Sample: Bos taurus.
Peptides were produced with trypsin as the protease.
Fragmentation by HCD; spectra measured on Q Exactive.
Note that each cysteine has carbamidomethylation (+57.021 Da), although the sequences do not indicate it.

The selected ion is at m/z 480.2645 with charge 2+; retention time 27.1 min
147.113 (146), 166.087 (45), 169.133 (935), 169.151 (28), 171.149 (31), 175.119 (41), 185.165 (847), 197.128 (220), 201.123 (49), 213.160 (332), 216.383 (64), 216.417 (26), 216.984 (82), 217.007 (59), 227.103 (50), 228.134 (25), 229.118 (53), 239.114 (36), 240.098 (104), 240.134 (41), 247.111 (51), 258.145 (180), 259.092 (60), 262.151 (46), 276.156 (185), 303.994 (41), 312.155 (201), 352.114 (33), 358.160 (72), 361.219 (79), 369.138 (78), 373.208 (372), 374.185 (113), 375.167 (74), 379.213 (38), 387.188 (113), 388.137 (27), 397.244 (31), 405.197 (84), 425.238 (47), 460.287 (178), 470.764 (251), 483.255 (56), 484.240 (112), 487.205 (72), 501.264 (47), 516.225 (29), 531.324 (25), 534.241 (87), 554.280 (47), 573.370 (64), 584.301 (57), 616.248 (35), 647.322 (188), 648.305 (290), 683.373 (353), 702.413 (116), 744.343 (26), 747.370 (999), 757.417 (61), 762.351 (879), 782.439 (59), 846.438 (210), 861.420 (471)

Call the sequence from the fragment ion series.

Precursor at m/z 480.2645 and 2+, hence neutral mass 958.514 Da.

y-ion series, C-terminus onward, starting at 19.018 (water plus a proton):
y1 147.113: +128.095 = K
y2 276.156: +129.043 = E
y3 373.208: +97.052 = P
y4 501.264: +128.056 = Q
y5 648.305: +147.041 = M(+15.99)
y6 747.370: +99.065 = V
y7 846.438: +99.068 = V
Spacing between the final y ion and MH+: 113.08 = L/I

The peptide that matches is LVVM(+15.99)QPEK, with a calculated mass of 958.516 Da. Caveat: nothing in these steps tells L from I.

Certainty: very high
Assigned peaks:
ion	m/z
y1	147.11
a2	185.17
b2	213.16
y2-H2O	258.15
y2	276.16
y3	373.21
y6^2+	374.19
internal-VM(+15.99)Q	375.17
y4-H2O	483.26
y4-NH3	484.24
y4	501.26
y5-CH4SO	584.30
y5	648.31
y6-CH4SO	683.37
y6	747.37
y7-CH4SO	782.44
y7	846.44